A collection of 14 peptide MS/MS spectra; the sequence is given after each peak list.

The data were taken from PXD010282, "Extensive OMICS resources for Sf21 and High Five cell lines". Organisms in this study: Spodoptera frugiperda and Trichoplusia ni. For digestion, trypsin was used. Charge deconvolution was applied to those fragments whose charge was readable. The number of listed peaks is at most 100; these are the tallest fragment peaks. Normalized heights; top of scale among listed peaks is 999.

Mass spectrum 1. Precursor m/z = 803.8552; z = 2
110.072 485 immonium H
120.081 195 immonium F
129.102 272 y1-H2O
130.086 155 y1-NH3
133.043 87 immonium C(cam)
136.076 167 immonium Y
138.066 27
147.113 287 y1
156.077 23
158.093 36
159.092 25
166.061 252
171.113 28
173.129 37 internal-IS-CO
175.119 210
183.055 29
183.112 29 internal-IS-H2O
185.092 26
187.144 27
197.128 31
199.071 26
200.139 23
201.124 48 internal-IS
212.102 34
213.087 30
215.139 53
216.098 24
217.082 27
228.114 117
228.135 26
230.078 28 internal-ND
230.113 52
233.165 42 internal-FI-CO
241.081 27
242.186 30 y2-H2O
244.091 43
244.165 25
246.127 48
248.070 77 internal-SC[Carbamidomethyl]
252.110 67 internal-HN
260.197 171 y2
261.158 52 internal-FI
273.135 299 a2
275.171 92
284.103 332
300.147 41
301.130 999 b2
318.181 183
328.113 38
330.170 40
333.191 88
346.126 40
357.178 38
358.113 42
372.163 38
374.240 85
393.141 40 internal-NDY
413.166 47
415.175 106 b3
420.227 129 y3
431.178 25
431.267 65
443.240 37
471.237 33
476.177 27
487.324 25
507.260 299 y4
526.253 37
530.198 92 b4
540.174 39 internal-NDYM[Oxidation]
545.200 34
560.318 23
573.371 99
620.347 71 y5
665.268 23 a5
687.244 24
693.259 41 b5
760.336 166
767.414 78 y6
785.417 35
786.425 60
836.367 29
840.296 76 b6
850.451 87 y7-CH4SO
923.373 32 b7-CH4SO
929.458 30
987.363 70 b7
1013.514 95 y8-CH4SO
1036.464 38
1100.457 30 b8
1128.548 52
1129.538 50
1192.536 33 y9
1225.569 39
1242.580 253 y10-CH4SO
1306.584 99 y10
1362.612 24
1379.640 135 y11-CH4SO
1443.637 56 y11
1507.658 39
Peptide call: YHNDYM[Oxidation]FISC[Carbamidomethyl]IK
Assignment confidence: very high
Other possibilities: none
Modified residues: oxidation on M6 and carbamidomethylation on C10; Elemental formula: C72H103N17O21S2; Calculated mass: 1605.6956 Da; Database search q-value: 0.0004; Species: Spodoptera frugiperda; Observed mass: 1605.696 Da

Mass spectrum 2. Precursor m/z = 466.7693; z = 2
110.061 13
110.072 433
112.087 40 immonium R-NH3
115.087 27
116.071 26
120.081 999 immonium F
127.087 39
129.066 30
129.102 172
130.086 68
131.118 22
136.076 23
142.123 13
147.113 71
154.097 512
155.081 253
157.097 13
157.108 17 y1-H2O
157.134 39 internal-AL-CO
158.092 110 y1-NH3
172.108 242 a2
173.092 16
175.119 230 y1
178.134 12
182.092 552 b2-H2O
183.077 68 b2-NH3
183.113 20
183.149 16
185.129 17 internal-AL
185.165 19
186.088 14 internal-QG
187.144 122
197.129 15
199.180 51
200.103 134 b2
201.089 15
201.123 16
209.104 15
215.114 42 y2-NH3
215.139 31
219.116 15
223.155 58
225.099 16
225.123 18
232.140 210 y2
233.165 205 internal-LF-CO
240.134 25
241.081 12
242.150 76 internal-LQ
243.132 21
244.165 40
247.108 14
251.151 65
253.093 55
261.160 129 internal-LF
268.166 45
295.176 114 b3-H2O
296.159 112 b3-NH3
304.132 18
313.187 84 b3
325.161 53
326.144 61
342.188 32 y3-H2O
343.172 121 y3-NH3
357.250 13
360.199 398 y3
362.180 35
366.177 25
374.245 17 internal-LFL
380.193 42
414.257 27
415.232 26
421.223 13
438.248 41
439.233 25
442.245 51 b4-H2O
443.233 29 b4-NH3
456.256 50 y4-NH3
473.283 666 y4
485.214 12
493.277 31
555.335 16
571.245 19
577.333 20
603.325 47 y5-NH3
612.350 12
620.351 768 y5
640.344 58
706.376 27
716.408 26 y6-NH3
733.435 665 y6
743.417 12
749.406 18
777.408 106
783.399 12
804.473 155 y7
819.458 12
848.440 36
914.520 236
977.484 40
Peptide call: QALFLQGR
Assignment confidence: very high
Other possibilities: none
Modified residues: none; Elemental formula: C42H69N13O11; Calculated mass: 931.5240 Da; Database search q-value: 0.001; Observed mass: 931.524 Da

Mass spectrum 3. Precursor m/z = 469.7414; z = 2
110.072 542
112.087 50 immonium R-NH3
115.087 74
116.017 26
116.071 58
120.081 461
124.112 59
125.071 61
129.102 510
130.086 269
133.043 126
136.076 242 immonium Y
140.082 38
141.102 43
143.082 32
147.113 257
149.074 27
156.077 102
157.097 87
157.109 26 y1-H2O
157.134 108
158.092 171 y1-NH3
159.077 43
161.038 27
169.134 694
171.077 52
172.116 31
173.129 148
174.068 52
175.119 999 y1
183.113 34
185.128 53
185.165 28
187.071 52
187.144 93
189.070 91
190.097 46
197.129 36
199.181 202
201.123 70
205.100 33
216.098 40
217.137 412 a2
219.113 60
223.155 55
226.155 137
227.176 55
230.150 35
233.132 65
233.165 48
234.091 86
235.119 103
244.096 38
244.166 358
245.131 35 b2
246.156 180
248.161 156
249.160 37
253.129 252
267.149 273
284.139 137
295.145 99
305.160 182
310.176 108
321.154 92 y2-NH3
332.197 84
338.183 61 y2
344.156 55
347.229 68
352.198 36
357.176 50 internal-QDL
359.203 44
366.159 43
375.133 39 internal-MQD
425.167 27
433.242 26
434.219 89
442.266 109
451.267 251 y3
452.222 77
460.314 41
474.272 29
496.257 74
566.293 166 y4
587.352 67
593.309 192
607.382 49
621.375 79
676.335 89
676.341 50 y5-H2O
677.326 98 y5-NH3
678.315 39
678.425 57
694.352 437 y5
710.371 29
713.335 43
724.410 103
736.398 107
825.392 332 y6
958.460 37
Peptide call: IMQDLYR
Assignment confidence: very high
Other possibilities: none
Modified residues: none; Elemental formula: C41H67N11O12S; Calculated mass: 937.4691 Da; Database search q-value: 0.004; Observed mass: 937.468 Da

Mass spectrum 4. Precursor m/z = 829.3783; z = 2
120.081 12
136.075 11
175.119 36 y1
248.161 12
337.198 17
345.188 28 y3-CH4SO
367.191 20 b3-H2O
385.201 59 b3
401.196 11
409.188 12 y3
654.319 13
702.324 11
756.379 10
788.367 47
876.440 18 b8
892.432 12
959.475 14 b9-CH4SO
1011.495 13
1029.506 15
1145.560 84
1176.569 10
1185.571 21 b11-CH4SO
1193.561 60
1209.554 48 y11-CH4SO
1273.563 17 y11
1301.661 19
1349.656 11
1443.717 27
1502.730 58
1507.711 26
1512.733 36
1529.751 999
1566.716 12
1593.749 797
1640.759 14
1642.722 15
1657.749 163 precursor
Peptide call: MPRPPPAEM[Oxidation]PESM[Oxidation]R
Assignment confidence: high
Other possibilities: none
Modified residues: oxidation on M9 and oxidation on M13; Elemental formula: C68H112N20O22S3; Calculated mass: 1656.7422 Da; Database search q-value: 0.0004; Observed mass: 1656.742 Da

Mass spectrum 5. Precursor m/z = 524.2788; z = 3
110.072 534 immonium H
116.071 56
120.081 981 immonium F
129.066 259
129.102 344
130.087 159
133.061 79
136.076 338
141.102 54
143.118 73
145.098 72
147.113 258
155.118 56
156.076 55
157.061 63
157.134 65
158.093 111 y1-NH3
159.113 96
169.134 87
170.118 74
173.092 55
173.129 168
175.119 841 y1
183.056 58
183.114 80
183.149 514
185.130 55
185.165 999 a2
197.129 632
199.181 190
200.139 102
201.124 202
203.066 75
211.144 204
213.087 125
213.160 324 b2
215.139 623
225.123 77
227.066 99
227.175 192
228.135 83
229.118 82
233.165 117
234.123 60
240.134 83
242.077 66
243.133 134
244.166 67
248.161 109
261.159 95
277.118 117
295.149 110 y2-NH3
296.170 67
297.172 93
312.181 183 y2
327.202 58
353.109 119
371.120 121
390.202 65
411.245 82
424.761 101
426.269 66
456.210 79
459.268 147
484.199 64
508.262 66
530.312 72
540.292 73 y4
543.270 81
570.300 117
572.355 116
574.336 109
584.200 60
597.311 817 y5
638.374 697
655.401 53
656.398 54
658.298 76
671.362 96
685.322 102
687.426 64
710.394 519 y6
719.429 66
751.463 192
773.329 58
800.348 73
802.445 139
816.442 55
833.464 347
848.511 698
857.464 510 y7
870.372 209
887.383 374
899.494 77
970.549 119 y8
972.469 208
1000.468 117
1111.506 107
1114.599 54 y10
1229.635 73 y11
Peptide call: VLEDGSLFIGDIHR
Assignment confidence: very high
Other possibilities: none
Modified residues: none; Elemental formula: C70H111N19O22; Calculated mass: 1569.8151 Da; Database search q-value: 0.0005; Observed mass: 1569.815 Da

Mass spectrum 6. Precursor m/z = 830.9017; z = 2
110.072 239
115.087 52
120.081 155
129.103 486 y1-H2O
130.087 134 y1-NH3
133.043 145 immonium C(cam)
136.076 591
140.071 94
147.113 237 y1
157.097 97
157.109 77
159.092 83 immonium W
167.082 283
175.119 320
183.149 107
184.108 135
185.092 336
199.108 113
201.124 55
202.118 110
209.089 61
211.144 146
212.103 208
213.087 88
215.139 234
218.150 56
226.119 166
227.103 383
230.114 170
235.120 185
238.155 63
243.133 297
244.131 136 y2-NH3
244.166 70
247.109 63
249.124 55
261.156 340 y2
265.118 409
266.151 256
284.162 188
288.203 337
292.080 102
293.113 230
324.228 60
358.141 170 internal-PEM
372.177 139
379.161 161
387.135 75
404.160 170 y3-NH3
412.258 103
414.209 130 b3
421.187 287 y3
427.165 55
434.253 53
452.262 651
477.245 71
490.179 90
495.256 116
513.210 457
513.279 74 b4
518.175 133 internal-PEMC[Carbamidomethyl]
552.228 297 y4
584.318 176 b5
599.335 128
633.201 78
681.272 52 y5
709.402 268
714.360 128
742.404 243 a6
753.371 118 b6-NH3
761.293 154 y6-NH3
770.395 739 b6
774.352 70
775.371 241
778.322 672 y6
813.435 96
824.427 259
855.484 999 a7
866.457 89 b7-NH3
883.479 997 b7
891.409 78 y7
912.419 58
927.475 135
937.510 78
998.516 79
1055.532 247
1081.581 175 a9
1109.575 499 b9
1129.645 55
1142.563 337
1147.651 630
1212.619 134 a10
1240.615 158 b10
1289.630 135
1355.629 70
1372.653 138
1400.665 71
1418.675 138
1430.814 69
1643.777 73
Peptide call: RQEVAWIPEMC[Carbamidomethyl]NK
Assignment confidence: very high
Other possibilities: none
Modified residues: carbamidomethylation on C11; Elemental formula: C71H113N21O21S2; Calculated mass: 1659.7861 Da; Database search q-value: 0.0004; Observed mass: 1659.789 Da

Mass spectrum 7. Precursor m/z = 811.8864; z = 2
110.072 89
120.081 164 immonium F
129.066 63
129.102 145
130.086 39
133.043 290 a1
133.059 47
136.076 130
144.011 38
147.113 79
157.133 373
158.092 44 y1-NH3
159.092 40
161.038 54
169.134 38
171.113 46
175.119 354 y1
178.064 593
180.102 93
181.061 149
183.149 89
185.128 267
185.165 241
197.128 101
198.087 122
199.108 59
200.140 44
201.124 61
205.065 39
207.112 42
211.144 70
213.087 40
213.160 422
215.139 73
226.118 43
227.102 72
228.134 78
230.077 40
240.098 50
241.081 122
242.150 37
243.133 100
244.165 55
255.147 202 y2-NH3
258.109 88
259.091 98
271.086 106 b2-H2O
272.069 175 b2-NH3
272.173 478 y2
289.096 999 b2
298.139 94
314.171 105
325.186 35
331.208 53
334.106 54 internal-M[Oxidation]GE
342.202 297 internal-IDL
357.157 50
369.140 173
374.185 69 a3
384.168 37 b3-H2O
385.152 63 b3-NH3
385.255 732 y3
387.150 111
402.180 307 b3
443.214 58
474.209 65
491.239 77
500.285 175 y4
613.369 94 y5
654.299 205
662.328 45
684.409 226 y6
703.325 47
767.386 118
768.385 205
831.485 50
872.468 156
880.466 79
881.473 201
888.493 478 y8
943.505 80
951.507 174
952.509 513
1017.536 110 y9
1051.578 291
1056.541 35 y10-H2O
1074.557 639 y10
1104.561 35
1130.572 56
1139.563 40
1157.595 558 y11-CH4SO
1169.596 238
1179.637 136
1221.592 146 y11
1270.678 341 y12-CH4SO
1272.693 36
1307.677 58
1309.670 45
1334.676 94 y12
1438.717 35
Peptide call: C[Carbamidomethyl]QIM[Oxidation]GEGFAIDLPR
Assignment confidence: very high
Other possibilities: none
Modified residues: carbamidomethylation on C1 and oxidation on M4; Elemental formula: C69H111N19O22S2; Calculated mass: 1621.7592 Da; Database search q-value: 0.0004; Observed mass: 1621.758 Da

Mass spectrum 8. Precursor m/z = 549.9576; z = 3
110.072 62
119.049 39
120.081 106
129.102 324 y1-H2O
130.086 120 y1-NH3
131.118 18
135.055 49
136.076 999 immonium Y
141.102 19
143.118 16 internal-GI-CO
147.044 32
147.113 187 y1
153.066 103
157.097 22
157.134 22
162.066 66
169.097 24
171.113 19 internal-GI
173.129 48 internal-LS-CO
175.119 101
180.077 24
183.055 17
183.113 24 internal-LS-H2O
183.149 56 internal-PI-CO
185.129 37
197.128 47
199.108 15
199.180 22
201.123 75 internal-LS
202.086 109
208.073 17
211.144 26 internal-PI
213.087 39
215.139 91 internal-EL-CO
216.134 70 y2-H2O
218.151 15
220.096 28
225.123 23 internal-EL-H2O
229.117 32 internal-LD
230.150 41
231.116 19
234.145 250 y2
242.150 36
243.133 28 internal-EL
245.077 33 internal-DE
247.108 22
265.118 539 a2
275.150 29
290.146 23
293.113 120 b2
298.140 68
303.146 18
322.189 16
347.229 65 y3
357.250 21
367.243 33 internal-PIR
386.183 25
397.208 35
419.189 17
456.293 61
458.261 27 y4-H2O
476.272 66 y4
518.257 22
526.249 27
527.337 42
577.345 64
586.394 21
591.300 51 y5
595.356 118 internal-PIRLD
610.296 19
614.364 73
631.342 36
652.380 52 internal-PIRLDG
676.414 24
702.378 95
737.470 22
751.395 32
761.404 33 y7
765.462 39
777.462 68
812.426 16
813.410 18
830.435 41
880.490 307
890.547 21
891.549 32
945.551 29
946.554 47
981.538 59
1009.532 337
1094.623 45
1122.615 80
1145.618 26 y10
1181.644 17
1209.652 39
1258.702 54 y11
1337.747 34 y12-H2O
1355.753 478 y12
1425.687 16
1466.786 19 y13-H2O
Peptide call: YEPIRLDGIDELSK
Assignment confidence: very high
Other possibilities: none
Modified residues: none; Elemental formula: C73H118N18O25; Calculated mass: 1646.8516 Da; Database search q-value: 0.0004; Observed mass: 1646.851 Da

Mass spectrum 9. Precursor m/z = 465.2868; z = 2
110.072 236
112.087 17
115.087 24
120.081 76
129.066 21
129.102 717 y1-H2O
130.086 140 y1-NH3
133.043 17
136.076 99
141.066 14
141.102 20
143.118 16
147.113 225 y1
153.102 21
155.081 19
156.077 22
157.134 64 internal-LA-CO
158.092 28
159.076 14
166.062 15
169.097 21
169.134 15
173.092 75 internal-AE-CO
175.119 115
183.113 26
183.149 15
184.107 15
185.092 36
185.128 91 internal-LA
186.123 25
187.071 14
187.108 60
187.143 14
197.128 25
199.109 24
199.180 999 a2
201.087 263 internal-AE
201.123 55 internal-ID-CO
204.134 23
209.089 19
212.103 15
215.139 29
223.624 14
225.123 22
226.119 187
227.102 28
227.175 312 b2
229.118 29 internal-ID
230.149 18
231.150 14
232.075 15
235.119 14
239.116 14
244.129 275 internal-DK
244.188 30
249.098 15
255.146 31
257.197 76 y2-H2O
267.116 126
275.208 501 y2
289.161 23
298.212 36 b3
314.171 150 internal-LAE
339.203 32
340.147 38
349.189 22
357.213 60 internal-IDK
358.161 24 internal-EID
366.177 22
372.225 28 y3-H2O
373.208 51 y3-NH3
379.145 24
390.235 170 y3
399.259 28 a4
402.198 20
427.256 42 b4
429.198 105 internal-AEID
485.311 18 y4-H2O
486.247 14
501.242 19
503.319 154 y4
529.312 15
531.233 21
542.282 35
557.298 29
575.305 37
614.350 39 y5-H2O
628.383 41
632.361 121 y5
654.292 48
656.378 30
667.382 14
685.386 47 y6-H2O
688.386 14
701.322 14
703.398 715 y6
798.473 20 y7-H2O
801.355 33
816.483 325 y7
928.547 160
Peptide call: ILAEIDKK
Assignment confidence: very high
Other possibilities: none
Modified residues: none; Elemental formula: C42H76N10O13; Calculated mass: 928.5593 Da; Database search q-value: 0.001; Observed mass: 928.559 Da

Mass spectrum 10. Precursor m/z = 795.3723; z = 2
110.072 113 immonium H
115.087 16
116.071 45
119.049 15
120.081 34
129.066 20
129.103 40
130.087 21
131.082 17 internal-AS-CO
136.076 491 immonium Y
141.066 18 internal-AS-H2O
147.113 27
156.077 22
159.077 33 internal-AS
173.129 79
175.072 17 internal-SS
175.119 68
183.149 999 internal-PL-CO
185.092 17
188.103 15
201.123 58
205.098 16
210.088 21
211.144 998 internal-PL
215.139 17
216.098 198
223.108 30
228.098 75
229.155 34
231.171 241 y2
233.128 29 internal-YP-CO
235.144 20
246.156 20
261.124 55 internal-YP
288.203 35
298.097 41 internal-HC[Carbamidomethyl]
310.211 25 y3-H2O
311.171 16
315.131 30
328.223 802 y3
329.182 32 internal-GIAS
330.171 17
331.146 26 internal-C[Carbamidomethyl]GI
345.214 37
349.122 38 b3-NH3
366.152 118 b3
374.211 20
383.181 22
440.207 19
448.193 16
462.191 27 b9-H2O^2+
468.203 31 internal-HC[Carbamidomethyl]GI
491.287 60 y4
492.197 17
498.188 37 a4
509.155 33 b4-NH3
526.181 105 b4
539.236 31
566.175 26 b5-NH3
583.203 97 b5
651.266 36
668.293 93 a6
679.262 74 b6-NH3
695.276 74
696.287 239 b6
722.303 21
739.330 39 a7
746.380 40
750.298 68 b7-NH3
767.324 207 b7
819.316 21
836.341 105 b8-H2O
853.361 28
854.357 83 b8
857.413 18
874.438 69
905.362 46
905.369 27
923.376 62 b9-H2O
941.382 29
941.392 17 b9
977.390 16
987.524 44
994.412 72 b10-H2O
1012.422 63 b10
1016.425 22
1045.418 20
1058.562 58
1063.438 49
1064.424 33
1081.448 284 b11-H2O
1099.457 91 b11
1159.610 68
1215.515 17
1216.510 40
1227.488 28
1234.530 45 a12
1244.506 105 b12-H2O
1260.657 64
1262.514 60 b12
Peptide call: NNHC[Carbamidomethyl]GIASSASYPLV
Assignment confidence: very high
Other possibilities: none
Modified residues: carbamidomethylation on C4; Elemental formula: C67H104N20O23S; Calculated mass: 1588.7304 Da; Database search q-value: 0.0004; Observed mass: 1588.730 Da

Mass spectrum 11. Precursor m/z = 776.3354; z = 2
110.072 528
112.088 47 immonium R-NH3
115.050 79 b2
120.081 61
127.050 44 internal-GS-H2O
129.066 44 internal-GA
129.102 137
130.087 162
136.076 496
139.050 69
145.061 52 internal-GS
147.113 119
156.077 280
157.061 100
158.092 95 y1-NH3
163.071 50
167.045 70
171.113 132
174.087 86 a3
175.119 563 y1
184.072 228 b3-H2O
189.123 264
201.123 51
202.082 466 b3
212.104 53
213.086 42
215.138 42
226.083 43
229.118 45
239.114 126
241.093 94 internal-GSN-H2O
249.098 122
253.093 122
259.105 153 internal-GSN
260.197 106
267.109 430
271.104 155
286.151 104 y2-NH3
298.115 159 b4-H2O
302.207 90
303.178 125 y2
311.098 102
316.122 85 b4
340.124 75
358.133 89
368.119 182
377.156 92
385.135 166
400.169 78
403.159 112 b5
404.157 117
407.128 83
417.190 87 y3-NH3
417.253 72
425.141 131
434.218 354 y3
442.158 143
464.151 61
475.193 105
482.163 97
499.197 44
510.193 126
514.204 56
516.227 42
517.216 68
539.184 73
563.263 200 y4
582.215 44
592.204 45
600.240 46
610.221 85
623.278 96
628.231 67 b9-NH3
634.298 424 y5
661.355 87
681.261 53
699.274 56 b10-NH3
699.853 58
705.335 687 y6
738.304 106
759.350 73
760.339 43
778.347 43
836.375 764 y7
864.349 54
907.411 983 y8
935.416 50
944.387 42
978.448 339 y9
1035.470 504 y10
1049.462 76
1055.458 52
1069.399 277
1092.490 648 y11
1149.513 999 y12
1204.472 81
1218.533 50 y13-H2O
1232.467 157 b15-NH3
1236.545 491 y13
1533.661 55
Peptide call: GGSNSGGGAAMAAEMQR
Assignment confidence: very high
Other possibilities: none
Modified residues: none; Elemental formula: C58H98N22O24S2; Calculated mass: 1550.6566 Da; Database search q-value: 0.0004; Observed mass: 1550.656 Da

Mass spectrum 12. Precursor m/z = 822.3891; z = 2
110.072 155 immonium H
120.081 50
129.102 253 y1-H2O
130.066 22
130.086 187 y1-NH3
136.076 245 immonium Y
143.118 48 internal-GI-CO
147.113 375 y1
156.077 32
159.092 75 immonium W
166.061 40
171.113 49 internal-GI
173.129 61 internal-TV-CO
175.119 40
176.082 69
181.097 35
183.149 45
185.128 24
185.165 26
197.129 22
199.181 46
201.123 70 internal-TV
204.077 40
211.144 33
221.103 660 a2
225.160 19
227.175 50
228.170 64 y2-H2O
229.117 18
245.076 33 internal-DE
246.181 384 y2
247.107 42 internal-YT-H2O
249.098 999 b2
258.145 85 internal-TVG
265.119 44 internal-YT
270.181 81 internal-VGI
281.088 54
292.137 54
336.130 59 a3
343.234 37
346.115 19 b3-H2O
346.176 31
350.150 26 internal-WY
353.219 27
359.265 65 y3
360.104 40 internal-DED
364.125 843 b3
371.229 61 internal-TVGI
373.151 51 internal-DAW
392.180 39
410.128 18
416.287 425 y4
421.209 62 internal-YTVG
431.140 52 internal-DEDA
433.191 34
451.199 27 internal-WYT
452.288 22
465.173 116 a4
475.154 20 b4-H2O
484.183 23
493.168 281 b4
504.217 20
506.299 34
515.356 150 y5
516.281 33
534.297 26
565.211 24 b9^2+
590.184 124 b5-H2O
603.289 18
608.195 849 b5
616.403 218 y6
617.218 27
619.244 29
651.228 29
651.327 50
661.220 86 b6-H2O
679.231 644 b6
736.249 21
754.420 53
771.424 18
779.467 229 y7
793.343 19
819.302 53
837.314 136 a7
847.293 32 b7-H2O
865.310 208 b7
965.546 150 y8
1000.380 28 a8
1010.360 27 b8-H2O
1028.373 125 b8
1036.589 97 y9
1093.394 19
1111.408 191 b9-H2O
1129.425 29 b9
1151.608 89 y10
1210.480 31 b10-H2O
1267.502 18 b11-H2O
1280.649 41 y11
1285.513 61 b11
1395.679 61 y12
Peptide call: [Gln->pyro-Glu]-QHDEDAWYTVGIVK
Assignment confidence: very high
Other possibilities: none
Modified residues: cyclisation to pyroglutamate on the N-terminus; Elemental formula: C75H106N18O24; Calculated mass: 1642.7627 Da; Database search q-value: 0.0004; Observed mass: 1642.764 Da

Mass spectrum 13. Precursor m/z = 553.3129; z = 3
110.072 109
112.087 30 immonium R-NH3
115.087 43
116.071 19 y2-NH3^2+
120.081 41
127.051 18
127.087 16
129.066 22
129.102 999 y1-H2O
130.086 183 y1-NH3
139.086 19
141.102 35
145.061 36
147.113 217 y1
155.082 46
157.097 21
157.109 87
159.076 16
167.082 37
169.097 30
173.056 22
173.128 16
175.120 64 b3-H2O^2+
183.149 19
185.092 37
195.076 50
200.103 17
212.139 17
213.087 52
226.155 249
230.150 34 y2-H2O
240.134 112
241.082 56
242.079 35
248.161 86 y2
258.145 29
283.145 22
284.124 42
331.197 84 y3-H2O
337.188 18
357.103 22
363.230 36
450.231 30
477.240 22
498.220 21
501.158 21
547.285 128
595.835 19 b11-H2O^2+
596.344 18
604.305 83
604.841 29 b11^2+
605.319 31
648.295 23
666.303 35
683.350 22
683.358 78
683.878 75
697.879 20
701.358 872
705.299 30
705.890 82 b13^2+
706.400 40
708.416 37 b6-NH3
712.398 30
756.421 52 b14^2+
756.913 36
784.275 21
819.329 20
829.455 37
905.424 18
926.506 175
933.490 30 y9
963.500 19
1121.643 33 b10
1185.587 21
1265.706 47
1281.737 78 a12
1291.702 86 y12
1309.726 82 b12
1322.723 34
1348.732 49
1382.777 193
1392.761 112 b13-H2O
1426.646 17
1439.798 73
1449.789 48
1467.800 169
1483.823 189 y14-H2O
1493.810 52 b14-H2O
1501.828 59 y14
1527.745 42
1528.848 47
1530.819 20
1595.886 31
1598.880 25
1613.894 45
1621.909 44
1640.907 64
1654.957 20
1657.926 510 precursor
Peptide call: RPITTRPPTTSTTTK
Assignment confidence: very high
Other possibilities: none
Modified residues: none; Elemental formula: C70H124N22O24; Calculated mass: 1656.9159 Da; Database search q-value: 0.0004; Species: Spodoptera frugiperda; Observed mass: 1656.917 Da

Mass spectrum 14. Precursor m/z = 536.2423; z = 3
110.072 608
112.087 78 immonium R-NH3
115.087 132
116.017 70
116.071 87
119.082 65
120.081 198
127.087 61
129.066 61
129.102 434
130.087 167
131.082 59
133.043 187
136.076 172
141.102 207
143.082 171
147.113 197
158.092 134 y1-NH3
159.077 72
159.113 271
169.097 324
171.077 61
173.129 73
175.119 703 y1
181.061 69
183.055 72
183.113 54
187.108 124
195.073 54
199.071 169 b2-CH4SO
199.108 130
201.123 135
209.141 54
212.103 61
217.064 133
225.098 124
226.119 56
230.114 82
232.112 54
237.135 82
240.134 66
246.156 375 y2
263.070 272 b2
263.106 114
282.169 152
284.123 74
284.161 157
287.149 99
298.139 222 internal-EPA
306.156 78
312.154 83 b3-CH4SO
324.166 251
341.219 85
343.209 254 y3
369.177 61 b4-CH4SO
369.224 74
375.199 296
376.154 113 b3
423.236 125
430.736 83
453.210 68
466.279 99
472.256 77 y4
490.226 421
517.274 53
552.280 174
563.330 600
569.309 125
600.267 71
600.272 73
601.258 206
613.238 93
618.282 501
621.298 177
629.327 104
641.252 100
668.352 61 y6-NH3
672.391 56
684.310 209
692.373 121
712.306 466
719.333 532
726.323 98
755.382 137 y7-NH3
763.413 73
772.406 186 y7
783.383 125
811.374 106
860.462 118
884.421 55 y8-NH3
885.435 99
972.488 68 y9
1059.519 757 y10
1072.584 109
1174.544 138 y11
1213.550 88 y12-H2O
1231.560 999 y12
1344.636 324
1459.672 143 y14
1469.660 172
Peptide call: M[Oxidation]DIGDSAESGREPAR
Assignment confidence: very high
Other possibilities: none
Modified residues: oxidation on M1; Elemental formula: C62H103N21O27S; Calculated mass: 1605.7053 Da; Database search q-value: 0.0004; Observed mass: 1605.705 Da